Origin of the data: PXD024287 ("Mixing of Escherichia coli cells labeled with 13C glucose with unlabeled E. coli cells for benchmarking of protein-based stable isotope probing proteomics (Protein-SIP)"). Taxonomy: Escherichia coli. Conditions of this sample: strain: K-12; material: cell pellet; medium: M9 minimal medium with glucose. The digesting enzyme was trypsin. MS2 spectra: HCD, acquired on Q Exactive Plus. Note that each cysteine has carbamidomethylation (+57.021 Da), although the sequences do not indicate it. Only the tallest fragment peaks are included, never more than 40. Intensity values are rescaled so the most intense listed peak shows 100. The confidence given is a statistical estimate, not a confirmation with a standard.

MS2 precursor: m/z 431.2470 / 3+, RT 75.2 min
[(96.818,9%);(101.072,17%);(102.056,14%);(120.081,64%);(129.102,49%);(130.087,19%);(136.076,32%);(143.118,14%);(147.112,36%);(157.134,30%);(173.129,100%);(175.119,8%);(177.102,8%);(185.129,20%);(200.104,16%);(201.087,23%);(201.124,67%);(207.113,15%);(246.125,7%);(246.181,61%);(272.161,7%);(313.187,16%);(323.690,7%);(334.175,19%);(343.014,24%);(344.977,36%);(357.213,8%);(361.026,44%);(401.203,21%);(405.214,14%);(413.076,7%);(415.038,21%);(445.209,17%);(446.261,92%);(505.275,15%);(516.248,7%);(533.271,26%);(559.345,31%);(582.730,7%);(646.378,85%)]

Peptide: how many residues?
Length: 12 residues.

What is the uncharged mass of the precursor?
By the relation M = (m/z − 1.00728) × 3, M is 1290.719 Da.

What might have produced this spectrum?
LAQYGISLAEVK
Match probability: 0.99

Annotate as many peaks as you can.
imm. Q = 101.072, imm. E = 102.056, y1-H2O = 129.102, y1-NH3 = 130.087, imm. Y = 136.076, y1 = 147.112, a2 = 157.134, internal-IS-CO = 173.129, b2 = 185.129, internal-AQ = 200.104, internal-AE = 201.087, internal-IS = 201.124, y2 = 246.181, internal-SLA = 272.161, b3 = 313.187, y6 2+ = 323.690, internal-YGI = 334.175, y3-H2O = 357.213, internal-SLAE = 401.203, y4 = 446.261, a5 = 505.275, b5-NH3 = 516.248, b5 = 533.271, y5 = 559.345, y6 = 646.378

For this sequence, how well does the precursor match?
Calculated m/z 431.2467 implies an error of +0.6 ppm.